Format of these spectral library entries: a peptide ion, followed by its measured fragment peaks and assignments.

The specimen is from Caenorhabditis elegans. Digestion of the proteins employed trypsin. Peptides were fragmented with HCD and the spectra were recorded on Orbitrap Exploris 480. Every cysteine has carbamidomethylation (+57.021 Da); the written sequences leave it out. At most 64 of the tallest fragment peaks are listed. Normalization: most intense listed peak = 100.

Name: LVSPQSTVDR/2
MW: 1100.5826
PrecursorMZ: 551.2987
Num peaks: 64
120.080 5
129.102 18
130.086 4
136.075 6
143.117 2
147.112 5
157.096 12 internal SP-28
167.080 2 internal SP-18
173.128 3 internal TV-28
175.118 20 y1
185.092 10 internal SP
185.129 2
185.164 80 a2
187.107 6 internal VS
187.143 3
198.122 2 internal PQ-28
201.122 5 internal TV
213.158 52 b2
226.117 14 internal PQ
253.093 3
273.132 3
274.185 3
290.145 4 y2
295.138 3 internal SPQ-18
300.190 11 b3
301.127 2
303.175 2
313.149 4 internal SPQ
344.174 7 y6-18^2
353.178 4 y6^2
389.215 5 y3
392.699 5 y7-18^2
393.192 9 y7-17^2
400.180 2 internal SPQS
401.704 85 y7^2
427.704 3
436.216 12 y8-18^2
445.220 38 y8^2
466.302 3
490.257 9 y4
499.745 2
519.272 2
542.283 4
577.291 40 y5
588.287 2
616.325 2
670.329 2
687.343 3 y6-18
688.325 8 y6-17
698.400 3
705.348 23 y6
715.335 2
735.355 3
759.401 3
785.377 2 y7-17
800.457 3
802.401 68 y7
850.382 3
871.424 5 y8-18
872.439 3
874.427 3
889.432 100 y8
918.480 2
988.498 7 y9
Chance of being right: 99%